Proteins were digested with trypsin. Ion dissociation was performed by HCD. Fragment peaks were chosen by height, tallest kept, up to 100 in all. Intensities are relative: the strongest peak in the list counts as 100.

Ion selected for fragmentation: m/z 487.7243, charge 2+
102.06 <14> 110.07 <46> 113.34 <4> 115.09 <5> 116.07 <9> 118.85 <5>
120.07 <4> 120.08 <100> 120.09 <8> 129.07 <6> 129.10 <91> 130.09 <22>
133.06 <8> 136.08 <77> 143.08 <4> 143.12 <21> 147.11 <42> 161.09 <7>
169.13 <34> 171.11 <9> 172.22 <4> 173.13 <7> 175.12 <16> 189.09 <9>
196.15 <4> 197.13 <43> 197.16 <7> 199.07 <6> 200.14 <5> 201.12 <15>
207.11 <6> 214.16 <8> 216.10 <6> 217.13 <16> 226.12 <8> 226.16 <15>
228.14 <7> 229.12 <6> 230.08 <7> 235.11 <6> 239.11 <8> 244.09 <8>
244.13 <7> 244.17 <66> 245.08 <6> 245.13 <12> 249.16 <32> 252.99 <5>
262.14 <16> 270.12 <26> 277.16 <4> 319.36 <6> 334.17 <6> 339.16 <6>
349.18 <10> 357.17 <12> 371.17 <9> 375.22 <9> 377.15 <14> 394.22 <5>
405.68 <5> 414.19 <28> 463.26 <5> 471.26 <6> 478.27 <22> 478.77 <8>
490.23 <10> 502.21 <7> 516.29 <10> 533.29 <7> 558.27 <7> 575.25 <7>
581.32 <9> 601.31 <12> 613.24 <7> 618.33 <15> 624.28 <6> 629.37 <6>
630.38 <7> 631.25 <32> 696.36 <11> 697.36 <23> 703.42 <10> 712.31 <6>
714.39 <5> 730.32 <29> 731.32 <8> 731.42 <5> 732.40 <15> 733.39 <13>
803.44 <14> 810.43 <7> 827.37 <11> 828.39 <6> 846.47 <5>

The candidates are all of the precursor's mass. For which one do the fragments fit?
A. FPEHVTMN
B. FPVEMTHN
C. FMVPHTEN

Best fit: B

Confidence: confident
Labelled peaks: 102.06 -> imm(E), 110.07 -> imm(H), 120.08 -> imm(F), 133.06 -> y1, 217.13 -> a2, 245.13 -> b2, 270.12 -> y2, 371.17 -> y3, 405.68 -> y7-17^2, 414.19 -> y7^2, 502.21 -> y4, 613.24 -> y5-18, 631.25 -> y5, 712.31 -> y6-18, 730.32 -> y6, 827.37 -> y7